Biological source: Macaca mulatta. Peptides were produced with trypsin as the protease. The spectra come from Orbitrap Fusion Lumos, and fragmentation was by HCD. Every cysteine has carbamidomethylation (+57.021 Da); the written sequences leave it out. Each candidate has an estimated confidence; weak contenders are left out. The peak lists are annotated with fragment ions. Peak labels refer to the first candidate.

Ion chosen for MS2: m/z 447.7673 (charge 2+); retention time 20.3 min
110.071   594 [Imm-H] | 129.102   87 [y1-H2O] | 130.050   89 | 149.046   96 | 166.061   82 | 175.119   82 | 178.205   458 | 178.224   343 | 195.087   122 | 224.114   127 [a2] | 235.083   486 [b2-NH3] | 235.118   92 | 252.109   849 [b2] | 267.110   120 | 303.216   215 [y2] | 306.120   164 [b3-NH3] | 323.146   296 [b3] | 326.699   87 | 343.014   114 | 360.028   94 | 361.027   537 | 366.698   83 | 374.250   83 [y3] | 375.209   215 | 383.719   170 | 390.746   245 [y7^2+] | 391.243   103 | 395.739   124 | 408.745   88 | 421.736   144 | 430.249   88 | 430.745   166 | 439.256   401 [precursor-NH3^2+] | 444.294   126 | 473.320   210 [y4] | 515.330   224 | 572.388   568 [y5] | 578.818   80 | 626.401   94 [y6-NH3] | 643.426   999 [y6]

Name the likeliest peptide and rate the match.
NHAVVARK
Chance of being right: 99%

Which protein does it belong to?
Serotransferrin (TF, F7DHR8), residues 603 to 610; number of other genes with the same peptide: 1.

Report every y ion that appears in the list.
y2, y3, y4, y5, y6 and y7.